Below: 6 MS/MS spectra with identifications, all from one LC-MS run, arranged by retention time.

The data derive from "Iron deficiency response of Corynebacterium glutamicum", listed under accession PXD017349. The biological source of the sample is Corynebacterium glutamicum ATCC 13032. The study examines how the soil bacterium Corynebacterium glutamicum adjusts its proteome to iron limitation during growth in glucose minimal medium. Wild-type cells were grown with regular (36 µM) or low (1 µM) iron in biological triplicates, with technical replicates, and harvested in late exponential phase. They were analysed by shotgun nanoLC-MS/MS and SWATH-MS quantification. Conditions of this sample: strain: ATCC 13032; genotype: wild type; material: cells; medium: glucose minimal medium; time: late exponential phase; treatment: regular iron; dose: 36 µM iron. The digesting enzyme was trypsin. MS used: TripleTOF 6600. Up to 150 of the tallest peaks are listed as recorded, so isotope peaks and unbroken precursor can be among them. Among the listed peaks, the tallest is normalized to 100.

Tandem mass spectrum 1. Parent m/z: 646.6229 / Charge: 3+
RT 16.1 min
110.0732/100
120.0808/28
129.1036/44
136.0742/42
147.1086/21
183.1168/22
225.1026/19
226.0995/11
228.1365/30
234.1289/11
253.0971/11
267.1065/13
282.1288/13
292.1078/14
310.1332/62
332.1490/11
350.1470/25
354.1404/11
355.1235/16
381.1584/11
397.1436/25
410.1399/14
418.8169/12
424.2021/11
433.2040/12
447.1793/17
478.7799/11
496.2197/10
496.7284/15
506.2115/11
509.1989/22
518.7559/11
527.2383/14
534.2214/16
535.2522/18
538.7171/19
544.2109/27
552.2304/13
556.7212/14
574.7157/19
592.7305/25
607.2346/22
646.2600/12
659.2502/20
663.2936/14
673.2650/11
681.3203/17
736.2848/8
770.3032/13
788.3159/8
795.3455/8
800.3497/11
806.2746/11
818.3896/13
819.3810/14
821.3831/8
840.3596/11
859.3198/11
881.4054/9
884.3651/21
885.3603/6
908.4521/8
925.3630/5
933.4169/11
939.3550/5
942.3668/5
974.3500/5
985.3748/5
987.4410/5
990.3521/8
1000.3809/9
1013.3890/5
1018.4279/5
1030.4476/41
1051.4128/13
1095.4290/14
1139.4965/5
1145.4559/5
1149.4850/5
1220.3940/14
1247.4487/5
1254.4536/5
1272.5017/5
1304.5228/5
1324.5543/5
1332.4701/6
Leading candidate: LNFSHGDHPDHEQNYK
Posterior probability: 0.90
Other candidates: n/a
Mods: none
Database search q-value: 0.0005
Annotated peaks:
mz,ion
110.0732,imm. H
120.0808,imm. F
129.1036,y1-H2O
136.0742,imm. Y
228.1365,b2
350.1470,int. DHP
447.1793,int. HGDH
535.2522,y4-NH3
552.2304,b10-NH3(2+)
681.3203,y5
818.3896,y6
933.4169,y7
987.4410,b9-H2O

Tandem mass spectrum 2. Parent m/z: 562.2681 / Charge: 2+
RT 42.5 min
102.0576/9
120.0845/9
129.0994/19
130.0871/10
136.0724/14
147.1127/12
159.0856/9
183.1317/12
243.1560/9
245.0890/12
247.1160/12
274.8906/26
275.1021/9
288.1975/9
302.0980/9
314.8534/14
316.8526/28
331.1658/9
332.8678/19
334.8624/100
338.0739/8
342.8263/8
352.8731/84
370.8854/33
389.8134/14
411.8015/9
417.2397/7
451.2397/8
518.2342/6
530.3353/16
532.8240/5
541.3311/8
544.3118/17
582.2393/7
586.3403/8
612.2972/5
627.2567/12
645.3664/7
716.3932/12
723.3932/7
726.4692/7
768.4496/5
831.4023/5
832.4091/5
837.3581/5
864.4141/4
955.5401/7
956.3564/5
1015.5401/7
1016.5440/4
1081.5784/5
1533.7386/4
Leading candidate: EYDADIELR
Posterior probability: 0.90
Other candidates: n/a
Mods: none
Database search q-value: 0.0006
Annotated peaks:
mz,ion
275.1021,b2-H2O
288.1975,y2
417.2397,y3
530.3353,y4
645.3664,y5
716.3932,y6

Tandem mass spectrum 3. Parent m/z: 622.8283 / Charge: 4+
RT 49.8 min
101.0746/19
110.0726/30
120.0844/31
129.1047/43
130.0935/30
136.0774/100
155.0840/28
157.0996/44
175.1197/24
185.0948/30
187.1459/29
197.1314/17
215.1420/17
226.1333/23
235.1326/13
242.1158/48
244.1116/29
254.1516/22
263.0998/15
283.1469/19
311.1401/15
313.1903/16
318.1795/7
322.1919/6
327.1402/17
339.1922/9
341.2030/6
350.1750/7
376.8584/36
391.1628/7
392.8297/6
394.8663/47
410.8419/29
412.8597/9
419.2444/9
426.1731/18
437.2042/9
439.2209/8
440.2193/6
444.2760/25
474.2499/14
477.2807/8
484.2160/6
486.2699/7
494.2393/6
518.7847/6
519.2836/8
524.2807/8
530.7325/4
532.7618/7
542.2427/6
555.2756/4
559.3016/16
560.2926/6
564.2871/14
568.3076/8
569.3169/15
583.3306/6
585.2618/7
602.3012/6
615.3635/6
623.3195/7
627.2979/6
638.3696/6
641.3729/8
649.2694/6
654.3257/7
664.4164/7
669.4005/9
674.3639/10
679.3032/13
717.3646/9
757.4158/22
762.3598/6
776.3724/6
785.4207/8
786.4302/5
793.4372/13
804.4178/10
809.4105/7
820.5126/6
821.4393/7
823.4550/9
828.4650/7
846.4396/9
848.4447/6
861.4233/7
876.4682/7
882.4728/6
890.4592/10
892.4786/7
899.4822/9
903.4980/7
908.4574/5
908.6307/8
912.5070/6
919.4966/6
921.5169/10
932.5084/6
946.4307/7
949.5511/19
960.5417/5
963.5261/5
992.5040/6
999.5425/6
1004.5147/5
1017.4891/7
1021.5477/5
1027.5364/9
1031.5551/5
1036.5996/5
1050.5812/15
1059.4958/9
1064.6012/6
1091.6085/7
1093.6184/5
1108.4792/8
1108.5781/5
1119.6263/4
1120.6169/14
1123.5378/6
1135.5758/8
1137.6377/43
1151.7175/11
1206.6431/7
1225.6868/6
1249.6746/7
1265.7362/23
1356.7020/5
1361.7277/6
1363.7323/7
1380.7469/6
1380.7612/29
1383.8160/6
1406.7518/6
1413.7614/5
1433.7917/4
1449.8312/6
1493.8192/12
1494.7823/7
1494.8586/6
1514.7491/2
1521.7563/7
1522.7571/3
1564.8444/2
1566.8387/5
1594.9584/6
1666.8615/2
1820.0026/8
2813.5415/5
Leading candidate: SPGVYFDQTIDKSTERPLHAVK
Posterior probability: 0.90
Other candidates: n/a
Mods: none
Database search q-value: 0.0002
Annotated peaks:
mz,ion
110.0726,imm. H
136.0774,imm. Y
157.0996,a2
185.0948,b2
242.1158,b3
254.1516,int. PGV
391.1628,int. FDQ
419.2444,int. PLHA
564.2871,int. PGVYF
569.3169,y10(2+)
664.4164,y6
820.5126,y7
919.4966,y16(2+)
949.5511,y8
1119.6263,y10-H2O
1120.6169,y10-NH3
1137.6377,y10
1265.7362,y11
1363.7323,y12-NH3
1380.7612,y12
1493.8192,y13
1820.0026,y16-H2O

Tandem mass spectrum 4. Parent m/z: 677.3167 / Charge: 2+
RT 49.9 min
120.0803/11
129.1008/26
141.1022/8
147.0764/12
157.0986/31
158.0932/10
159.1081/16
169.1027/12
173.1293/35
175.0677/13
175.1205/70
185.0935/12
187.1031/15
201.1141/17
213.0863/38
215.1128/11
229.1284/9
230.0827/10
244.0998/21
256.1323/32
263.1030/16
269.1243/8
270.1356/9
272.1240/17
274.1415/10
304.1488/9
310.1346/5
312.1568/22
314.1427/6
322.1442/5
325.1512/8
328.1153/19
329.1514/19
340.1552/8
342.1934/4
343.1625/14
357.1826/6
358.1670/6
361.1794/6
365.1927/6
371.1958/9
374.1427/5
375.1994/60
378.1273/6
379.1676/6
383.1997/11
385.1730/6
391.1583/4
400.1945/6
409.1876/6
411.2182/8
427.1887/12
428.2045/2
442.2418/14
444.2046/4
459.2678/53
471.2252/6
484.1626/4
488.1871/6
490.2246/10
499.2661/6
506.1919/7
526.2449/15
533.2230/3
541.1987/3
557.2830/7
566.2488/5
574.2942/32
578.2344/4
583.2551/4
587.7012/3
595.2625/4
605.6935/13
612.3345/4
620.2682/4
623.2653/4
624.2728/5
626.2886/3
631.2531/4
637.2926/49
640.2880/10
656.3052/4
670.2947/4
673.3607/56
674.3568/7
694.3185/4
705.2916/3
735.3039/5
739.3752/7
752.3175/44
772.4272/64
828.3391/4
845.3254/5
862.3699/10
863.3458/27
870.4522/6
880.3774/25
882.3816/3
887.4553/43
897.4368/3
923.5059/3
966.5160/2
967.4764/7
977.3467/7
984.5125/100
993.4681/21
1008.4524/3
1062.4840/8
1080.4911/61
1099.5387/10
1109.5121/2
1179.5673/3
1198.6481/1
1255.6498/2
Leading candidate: SSVSLQDFDAER
Posterior probability: 0.99
Other candidates: n/a
Mods: none
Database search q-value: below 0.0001
Annotated peaks:
mz,ion
120.0803,imm. F
147.0764,a2
158.0932,y1-NH3
175.0677,b2
175.1205,y1
256.1323,b3-H2O
274.1415,b3
343.1625,b4-H2O
357.1826,y3-H2O
358.1670,y3-NH3
375.1994,y3
378.1273,int. DFD
391.1583,int. QDF
444.2046,int. SLQD
490.2246,y4
620.2682,y5-NH3
637.2926,y5
735.3039,y6-NH3
752.3175,y6
862.3699,y7-H2O
863.3458,y7-NH3
880.3774,y7
993.4681,y8
1062.4840,y9-H2O
1080.4911,y9
1179.5673,y10
Probably co-isolated: VGVDPDVVDNVAR [z=2] - b2 157.0986, y4 459.2678, y5 574.2942, y6 673.3607, y7 772.4272, y8 887.4553, y9 984.5125, y10 1099.5387

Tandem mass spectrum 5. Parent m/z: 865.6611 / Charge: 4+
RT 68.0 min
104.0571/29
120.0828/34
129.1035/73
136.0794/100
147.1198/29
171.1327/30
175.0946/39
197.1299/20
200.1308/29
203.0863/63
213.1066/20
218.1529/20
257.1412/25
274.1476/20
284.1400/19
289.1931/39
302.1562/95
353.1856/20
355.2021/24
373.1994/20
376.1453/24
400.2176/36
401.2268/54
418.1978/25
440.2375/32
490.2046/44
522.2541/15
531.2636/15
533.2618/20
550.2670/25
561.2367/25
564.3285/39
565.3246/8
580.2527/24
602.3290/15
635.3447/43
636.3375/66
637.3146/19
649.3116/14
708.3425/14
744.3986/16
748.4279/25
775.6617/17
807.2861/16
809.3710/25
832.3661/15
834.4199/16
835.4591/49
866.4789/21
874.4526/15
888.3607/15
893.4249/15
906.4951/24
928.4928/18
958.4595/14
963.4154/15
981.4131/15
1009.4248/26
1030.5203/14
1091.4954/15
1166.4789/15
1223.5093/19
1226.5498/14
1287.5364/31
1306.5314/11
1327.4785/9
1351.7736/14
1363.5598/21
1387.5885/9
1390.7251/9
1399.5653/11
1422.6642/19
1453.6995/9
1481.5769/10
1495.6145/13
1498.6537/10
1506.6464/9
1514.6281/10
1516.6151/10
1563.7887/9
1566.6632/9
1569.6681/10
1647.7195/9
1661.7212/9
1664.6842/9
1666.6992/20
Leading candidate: MAVVVDKQNAGDEAYRDMAPNYDASLAFQAAK
Posterior probability: 0.90
Other candidates: n/a
Mods: none
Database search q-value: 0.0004
Annotated peaks:
mz,ion
120.0828,imm. F
129.1035,y1-H2O
203.0863,b2
218.1529,y2
274.1476,y5-NH3(2+)
284.1400,b3-H2O
302.1562,b3
400.2176,y4-NH3
401.2268,b4
635.3447,y6
748.4279,y7
835.4591,y8
906.4951,y9

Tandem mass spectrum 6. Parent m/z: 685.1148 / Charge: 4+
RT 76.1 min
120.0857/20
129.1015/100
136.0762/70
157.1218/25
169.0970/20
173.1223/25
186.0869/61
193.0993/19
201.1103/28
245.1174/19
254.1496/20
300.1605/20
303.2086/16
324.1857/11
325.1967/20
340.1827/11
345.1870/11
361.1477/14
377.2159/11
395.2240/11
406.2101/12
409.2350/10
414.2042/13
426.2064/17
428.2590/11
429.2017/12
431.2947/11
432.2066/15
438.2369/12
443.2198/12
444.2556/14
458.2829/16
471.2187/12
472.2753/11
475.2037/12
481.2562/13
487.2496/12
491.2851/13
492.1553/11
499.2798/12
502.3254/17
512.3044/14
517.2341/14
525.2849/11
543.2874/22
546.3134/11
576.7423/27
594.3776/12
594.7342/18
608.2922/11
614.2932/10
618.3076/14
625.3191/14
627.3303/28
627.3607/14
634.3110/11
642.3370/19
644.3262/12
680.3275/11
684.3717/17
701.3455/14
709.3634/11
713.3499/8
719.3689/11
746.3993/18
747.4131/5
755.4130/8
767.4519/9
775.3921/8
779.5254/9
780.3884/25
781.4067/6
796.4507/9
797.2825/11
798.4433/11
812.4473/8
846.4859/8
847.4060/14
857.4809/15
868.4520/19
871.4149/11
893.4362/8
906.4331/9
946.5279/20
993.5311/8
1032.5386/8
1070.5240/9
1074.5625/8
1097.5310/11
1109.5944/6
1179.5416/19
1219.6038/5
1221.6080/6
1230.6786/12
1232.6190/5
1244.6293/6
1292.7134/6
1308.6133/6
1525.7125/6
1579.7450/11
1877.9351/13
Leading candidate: ANIAEILKQEGYIANYTVEDAKVGK
Posterior probability: 0.90
Other candidates: n/a
Mods: none
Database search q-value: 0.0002
Annotated peaks:
mz,ion
129.1015,y1-H2O
136.0762,imm. Y
186.0869,b2
303.2086,y3
431.2947,y4
491.2851,b9(2+)
502.3254,y5
543.2874,y15(3+)
709.3634,y19(3+)
746.3993,y7
946.5279,y9
1109.5944,y10